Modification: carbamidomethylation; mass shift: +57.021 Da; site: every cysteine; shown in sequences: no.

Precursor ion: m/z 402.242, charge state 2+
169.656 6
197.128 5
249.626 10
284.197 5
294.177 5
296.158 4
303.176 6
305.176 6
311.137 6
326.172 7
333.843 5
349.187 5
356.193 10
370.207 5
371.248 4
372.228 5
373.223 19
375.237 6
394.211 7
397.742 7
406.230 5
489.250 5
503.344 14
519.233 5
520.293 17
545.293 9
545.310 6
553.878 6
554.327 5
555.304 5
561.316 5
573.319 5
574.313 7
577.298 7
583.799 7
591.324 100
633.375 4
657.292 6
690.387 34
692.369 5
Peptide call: LVAFPTR
Reliability: high
Mods: none
Share of listed intensity explained: 48%
Source protein: Guided entry of tail-anchored proteins factor 1 (GET1, O00258)
Protein positions: 142-148
Organism: Homo sapiens
Observed mass: 802.469 Da
Identified fragments: 284.20 [b3] | 356.19 [y3-NH3] | 373.22 [y3] | 520.29 [y4] | 573.32 [y5-H2O] | 591.32 [y5] | 690.39 [y6]

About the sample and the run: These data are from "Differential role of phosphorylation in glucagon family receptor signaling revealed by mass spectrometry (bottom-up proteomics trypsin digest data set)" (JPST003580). Biological source: Homo sapiens. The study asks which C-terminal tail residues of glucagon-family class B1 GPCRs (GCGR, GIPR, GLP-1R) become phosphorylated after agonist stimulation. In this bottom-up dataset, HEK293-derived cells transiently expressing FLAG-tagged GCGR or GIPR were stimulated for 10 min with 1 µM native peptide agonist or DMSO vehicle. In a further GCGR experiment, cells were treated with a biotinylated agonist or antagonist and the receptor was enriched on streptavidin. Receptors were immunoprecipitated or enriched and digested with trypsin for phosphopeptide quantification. Experimental condition: strain: FreeStyle 293-F; material: cells; treatment: vehicle (DMSO); time: 10 min. The peptides come from proteins digested with trypsin.